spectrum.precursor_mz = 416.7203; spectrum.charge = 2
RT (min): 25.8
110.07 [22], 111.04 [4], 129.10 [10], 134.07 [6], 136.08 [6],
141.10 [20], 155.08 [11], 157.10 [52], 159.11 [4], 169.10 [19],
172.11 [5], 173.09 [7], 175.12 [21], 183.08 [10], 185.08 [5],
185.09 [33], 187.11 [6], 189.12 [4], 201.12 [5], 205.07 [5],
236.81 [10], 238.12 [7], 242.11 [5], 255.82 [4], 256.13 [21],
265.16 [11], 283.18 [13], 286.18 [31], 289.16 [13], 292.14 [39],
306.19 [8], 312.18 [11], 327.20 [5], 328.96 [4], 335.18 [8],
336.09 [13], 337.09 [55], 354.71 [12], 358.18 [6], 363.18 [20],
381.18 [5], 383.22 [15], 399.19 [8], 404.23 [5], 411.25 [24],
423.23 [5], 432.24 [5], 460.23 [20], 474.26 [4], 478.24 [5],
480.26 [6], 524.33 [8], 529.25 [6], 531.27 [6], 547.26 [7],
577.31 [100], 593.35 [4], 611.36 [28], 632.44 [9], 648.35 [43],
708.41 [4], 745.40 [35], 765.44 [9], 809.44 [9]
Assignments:
y2+: 189.12
y3+: 286.18
y4+: 423.23
y5+: 480.26
y6+: 577.31
y6++: 289.16
y7+: 648.35
y8+: 745.40
b2+: 185.09
b3+: 256.13
b6+: 547.26
b8++: 358.18
b3-H2O+: 238.12
b6-H2O+: 529.25
a2+: 157.10
int PA-CO: 141.10
int PG: 155.08
int PA: 169.10
int PGH: 292.14
int APGH: 363.18
int PAPGH: 460.23
immonium H: 110.07
Best candidate: SPAPGHPAV
How sure: 0.99
Alternatives: none
Molecular formula: C37H57N11O11 | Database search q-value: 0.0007 | Protein: Dual specificity mitogen-activated protein kinase kinase 4 (MAP2K4, P45985) | Organism: Homo sapiens | Residues the ladder does not order: none

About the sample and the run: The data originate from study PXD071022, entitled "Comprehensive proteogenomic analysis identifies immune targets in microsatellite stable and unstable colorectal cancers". Organism of origin: Homo sapiens. The workflow contained no protease digestion step. The measurements were made on Orbitrap Ascend.